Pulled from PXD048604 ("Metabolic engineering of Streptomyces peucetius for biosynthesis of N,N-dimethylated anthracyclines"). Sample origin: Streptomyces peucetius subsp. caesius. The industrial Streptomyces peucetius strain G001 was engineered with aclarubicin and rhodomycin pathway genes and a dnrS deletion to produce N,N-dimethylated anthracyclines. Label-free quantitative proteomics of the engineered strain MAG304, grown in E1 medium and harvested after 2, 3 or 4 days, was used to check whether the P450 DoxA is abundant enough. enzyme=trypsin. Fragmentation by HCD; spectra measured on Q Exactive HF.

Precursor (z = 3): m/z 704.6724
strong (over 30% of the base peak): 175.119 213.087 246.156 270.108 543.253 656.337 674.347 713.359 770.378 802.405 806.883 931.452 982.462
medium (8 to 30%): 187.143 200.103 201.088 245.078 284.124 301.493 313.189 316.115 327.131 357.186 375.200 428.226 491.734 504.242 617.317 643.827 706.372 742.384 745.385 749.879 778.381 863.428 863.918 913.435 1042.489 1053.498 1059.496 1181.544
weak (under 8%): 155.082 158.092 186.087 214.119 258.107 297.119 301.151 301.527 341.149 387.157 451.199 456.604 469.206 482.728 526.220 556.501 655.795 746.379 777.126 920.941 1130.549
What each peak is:
- 155.08: int(GP)
- 158.09: y1-NH3
- 175.12: y1
- 186.09: int(GAG)
- 200.10: int(AQ)
- 201.09: int(AE)
- 213.09: int(PD)
- 245.08: int(ED)
- 246.16: y2
- 258.11: int(QE)
- 270.11: int(GPD)
- 284.12: int(PDA)
- 316.12: int(AED)
- 327.13: int(GGPD)
- 341.15: int(GPDA)
- 357.19: b7++
- 375.20: y3
- 428.23: b4
- 482.73: b10-H2O++
- 491.73: b10++
- 504.24: y4
- 543.25: b5
- 656.34: b6
- 674.35: y6
- 713.36: b7
- 742.38: a8
- 745.39: y7
- 770.38: b8
- 802.41: y8
- 913.44: y9-H2O
- 931.45: y9
- 982.46: b10
- 1042.49: y10-NH3
- 1053.50: b11
- 1130.55: y11
Leading candidate: RAAEDLGGPDAQEGAGLEEAR
Certainty: near certain
Lower-ranked matches: none in contention
Modifications: none | Chemical formula: C85H138N28O35 | Calculated mass: 2110.9879 Da | Explained intensity: 75% | Bonds covered: 15 of 20 | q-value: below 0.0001 | Measured neutral mass: 2110.995 Da | Residues whose order the peaks leave open: R1-E4, P9-D10, G16-L17